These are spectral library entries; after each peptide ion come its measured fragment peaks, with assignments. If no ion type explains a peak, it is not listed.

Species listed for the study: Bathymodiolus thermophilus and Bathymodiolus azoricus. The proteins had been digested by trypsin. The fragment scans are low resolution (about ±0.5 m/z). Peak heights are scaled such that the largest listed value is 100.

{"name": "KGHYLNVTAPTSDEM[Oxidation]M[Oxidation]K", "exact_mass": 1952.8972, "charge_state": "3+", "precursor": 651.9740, "peakList": [[1042.51, 4, "y9+ 13C"], [1041.53, 8, "y9+"], [985.53, 21, "b9+ 13C"], [984.55, 51, "b9+"], [971.41, 22, "y8+ 13C"], [970.33, 59, "y8+"], [953.31, 7, "y8-H2O+ 13C"], [952.37, 15, "y8-H2O+"], [913.48, 9, "b8+ or y16++"], [873.37, 4, "y7+"], [812.42, 4, "b7+"], [773.37, 2, "y6+ 13C"], [772.26, 8, "y6+"], [757.50, 4, "b14++"], [692.94, 2, "b13++"], [685.31, 6, "y5+"], [635.30, 9, "b12++"], [591.88, 9, "b11++"], [570.35, 3, "y4+"], [541.30, 3, "b10++"], [521.25, 13, "y9++"], [492.98, 100, "b9++"], [485.81, 79, "y8++"], [484.01, 47, "b9-H2O++"], [476.91, 23, "y8-H2O++"], [457.34, 16, "b8++"]]}
Estimated probability: 0.99

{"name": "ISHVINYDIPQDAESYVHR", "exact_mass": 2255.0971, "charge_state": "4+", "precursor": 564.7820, "peakList": [[1056.52, 3, "b9+ 13C"], [1055.44, 4, "b9+"], [943.41, 4, "b8+ 13C"], [942.42, 10, "b8+"], [811.59, 2, "b7-NH3+ 13C"], [810.48, 4, "b7-NH3+"], [797.08, 4, "y13++"], [715.59, 16, "y12++"], [658.11, 14, "y11++"], [601.59, 100, "y10++"], [528.55, 12, "b9++"], [471.98, 11, "b8++"], [401.46, 24, "y10+++"]]}
Estimated probability: 0.99

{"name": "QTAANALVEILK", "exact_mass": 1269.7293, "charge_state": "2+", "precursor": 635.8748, "peakList": [[1041.61, 4, "y10+"], [785.60, 11, "y7+"], [752.40, 6, "b8-NH3+"], [714.51, 9, "y6+"], [653.29, 3, "b7-NH3+"], [626.83, 100, "prec-H2O++"], [601.46, 7, "y5+"], [540.28, 9, "b6-NH3+"], [502.29, 6, "y4+"]]}
Estimated probability: 0.99